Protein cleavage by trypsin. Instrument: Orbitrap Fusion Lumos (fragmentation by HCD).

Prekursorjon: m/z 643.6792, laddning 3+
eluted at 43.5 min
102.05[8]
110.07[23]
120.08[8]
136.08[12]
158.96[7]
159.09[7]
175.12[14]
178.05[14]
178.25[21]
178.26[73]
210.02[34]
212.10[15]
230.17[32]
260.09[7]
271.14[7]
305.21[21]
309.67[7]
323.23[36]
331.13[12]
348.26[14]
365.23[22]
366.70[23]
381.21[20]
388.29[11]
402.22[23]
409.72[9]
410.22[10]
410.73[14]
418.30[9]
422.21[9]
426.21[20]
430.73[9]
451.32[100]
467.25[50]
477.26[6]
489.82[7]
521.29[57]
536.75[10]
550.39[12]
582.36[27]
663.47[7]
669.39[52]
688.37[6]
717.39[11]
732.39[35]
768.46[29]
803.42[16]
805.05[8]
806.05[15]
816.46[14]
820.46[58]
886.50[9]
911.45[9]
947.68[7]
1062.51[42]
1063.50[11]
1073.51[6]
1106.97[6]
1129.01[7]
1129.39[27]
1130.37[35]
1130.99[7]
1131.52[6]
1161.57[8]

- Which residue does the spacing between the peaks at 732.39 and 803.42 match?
  The gap is 71.03, which matches alanine (A), residue mass 71.04.

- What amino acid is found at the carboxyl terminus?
  Lysine [K].

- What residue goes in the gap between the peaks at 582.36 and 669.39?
  Gap 87.03: serine (S), residue mass 87.03.

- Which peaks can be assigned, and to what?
  - y1 +K(+304.21), 451.32
- y2 +M, 582.36
- y3 +S, 669.39
- y4 +V, 768.46
- b2 +(+304.21)-SE, 521.29
- b4 +PN, 732.39
- b5 +A, 803.42
- b8 +GSD, 1062.51
- b9 +V, 1161.57
- GSD internal, 260.09
- AGSD internal, 331.13
- Imm-E, 102.05
- tag ion, 305.21

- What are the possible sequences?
  (+304.21)-SEPNAGSDVVSMK(+304.21) - high, 99%